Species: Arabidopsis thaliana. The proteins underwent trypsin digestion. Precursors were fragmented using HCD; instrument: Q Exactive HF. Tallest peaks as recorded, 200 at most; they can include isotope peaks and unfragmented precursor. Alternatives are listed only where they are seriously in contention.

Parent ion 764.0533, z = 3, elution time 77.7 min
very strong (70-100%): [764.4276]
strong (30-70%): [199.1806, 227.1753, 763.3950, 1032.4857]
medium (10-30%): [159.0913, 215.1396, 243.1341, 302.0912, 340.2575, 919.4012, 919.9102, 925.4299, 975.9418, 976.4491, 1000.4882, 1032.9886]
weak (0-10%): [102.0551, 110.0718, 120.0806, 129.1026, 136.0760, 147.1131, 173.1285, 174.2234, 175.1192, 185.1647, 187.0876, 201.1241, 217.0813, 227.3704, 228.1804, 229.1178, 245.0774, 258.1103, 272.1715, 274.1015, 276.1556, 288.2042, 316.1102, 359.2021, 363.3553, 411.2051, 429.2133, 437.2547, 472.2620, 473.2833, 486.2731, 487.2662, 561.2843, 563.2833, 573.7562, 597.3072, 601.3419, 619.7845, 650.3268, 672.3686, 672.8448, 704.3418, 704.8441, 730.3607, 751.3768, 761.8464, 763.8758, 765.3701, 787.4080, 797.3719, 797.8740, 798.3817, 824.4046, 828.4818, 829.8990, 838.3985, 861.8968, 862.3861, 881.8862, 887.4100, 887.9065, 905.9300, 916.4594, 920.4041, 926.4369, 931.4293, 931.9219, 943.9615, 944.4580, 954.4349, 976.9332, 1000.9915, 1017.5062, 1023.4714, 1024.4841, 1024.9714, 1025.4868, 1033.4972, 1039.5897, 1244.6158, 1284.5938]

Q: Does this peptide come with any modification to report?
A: Reportable modification: yes; oxidation on M10.

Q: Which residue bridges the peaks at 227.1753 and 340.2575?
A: Peak-to-peak difference 113.0822; matches leucine or isoleucine (L/I), residue mass 113.0841.

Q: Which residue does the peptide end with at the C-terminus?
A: Arginine (R).

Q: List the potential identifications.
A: IIILDEADSM(+15.99)TEDAQNALRR
Posterior probability: 99%

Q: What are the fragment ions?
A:
mz,ion
102.06,imm(E)
175.12,y1
199.18,a2
201.12,internal LD-CO
217.08,internal DE-CO
227.18,b2
228.18,b2 iso1
229.12,internal LD
245.08,internal DE
274.10,internal ADS
340.26,b3
472.26,y8²⁺
704.34,y12²⁺
704.84,y12²⁺ iso1
761.85,y13²⁺
765.37,y14-CH4SO²⁺
797.37,y14²⁺
797.87,y14²⁺ iso1
798.38,y14²⁺ iso2
828.48,y7
861.90,y15²⁺
887.41,y16-CH4SO²⁺
887.91,y16-CH4SO²⁺ iso1
919.40,y16²⁺
919.91,y16²⁺ iso1
920.40,y16²⁺ iso2
975.94,y17²⁺
976.45,y17²⁺ iso1
1000.49,y18-CH4SO²⁺
1000.99,y18-CH4SO²⁺ iso1
1023.47,y18-H2O²⁺
1032.49,y18²⁺
1032.99,y18²⁺ iso1
1033.50,y18²⁺ iso2
Likely also present: ELWVDC(+57.02)DKGYVSSTYQSPR/3 at m/z 764.02, with b2 243.13, y2 272.17, y3 359.20, b3 429.21, y4 487.27, y5 650.33, y6 751.38